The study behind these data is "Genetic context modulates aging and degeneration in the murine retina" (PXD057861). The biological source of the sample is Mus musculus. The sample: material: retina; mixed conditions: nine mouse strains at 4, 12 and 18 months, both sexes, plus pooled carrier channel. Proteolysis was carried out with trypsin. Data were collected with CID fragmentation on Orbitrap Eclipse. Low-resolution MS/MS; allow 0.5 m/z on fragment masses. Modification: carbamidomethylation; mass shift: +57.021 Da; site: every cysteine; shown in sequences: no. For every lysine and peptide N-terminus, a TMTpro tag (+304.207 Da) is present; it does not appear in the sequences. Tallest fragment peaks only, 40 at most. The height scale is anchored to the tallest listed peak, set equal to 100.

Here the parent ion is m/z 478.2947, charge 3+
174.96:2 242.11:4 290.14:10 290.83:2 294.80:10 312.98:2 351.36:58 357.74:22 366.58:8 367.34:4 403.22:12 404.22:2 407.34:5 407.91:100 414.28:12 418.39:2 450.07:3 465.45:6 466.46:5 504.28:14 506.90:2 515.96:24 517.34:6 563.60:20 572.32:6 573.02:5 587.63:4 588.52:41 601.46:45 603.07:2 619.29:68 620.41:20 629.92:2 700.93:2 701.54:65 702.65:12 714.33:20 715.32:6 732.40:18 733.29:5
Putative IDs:
- LVALLDTLDR (0.99)
Modifications: only the fixed ones
Chemical formula: C58[13C]7H114N14[15N]2O19
Calculated mass: 1431.8622 Da
Mass error: +0.1 ppm
Source protein: Serine/threonine-protein phosphatase 2A activator (Ptpa, P58389)
Precursor neutral mass: 1431.862 Da
Assigned peaks: 407.91 b5++, 619.29 y5, 701.54 b4, 351.36 b4++, 588.52 b3, 515.96 b7++, 357.74 y6-H2O++, 563.60 b8-H2O++, 714.33 y6-H2O, 620.41 y5 isotope, 732.40 y6, 504.28 y4, 414.28 y7-H2O++, 702.65 b4 isotope, 403.22 y3, 290.14 y2, 294.80 b3++, 517.34 b2, 572.32 b8++, 465.45 b6++, 733.29 y6 isotope, 418.39 b1, 629.92 b9++, 404.22 y3 isotope, 506.90 b7-H2O++